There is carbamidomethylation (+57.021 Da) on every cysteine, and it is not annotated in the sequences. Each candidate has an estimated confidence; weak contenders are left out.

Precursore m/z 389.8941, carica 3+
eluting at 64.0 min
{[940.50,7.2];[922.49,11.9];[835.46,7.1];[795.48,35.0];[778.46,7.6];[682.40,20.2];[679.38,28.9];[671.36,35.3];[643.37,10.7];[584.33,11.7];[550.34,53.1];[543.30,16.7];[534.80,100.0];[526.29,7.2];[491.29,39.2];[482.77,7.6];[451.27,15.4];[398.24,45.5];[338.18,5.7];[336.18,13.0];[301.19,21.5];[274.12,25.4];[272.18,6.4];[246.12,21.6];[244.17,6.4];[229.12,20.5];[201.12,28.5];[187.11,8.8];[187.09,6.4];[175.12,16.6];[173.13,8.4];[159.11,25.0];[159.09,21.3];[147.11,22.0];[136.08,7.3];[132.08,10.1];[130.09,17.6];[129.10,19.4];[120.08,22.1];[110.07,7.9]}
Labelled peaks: [(147.11, "y1 +K"), (301.19, "y3 +PG"), (398.24, "y4 +P"), (682.40, "y6 +RQ"), (795.48, "y7 +I"), (491.29, "y8^2 +W"), (534.80, "y9^2 +S"), (187.11, "b2 +VS"), (482.77, "b8^2"), (129.10, "y1-H2O"), (130.09, "y1-NH3"), (778.46, "y7-NH3"), (159.11, "a2"), (246.12, "internal SW-CO"), (274.12, "internal SW"), (543.30, "internal SWIR"), (584.33, "internal WIRQ"), (159.09, "immonium W")]
Sequence: VSWIRQPPGK 99%
Chemical formula: C54H86N16O13; Precursor neutral mass: 1166.660 Da; Stretches of unproven order: R5-Q6

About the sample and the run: organism=Homo sapiens. Experimental condition: material: stimulated saliva; extract: LysC and trypsin digest; method: nano-LC C18 reversed phase, Q Exactive HF, top12 DDA HCD. The protease here was trypsin. Fragmentation = HCD.